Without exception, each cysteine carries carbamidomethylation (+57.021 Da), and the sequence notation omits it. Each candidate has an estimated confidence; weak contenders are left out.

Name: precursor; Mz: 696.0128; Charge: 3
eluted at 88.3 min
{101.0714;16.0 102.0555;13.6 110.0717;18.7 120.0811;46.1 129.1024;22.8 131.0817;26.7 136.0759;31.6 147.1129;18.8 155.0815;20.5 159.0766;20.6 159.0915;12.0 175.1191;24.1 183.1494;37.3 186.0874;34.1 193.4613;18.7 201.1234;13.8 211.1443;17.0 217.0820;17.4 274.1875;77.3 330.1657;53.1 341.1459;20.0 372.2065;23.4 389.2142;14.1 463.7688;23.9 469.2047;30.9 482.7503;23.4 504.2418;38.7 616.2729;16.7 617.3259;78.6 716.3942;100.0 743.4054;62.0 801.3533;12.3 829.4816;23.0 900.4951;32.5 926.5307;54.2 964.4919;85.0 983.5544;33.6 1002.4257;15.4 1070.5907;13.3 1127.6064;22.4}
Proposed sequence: SAPGN(deam)AQFGQGSGPIVLDDVR [uncertain, 50%]; alternatively SAPGNAQ(deam)FGQGSGPIVLDDVR [outside chance, 25%]; alternatively SAPGNAQFGQ(deam)GSGPIVLDDVR [outside chance, 20%]
Organism: Homo sapiens
Assigned peaks under the best match:
{101.0714;16.0 [imm. Q] 102.0555;13.6 [unknown] 110.0717;18.7 [unknown] 120.0811;46.1 [imm. F] 129.1024;22.8 [unknown] 131.0817;26.7 [a2] 136.0759;31.6 [unknown] 147.1129;18.8 [unknown] 155.0815;20.5 [int PG] 159.0766;20.6 [b2] 159.0915;12.0 [unknown] 175.1191;24.1 [y1] 183.1494;37.3 [int PI-CO] 186.0874;34.1 [int GQ] 193.4613;18.7 [unknown] 201.1234;13.8 [unknown] 211.1443;17.0 [int PI] 217.0820;17.4 [unknown] 274.1875;77.3 [y2] 330.1657;53.1 [unknown] 341.1459;20.0 [int APGN(deam)] 372.2065;23.4 [unknown] 389.2142;14.1 [y3] 463.7688;23.9 [y8++] 469.2047;30.9 [int PGN(deam)AQ] 482.7503;23.4 [unknown] 504.2418;38.7 [y4] 616.2729;16.7 [int PGN(deam)AQF] 617.3259;78.6 [y5] 716.3942;100.0 [y6] 743.4054;62.0 [unknown] 801.3533;12.3 [unknown] 829.4816;23.0 [y7] 900.4951;32.5 [unknown] 926.5307;54.2 [y8] 964.4919;85.0 [unknown] 983.5544;33.6 [y9] 1002.4257;15.4 [unknown] 1070.5907;13.3 [y10] 1127.6064;22.4 [y11]}

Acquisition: Source species: Homo sapiens. Recorded for this sample: material: saliva; clinical group: healthy; fraction: 4. Tandem mass spectra were obtained by HCD.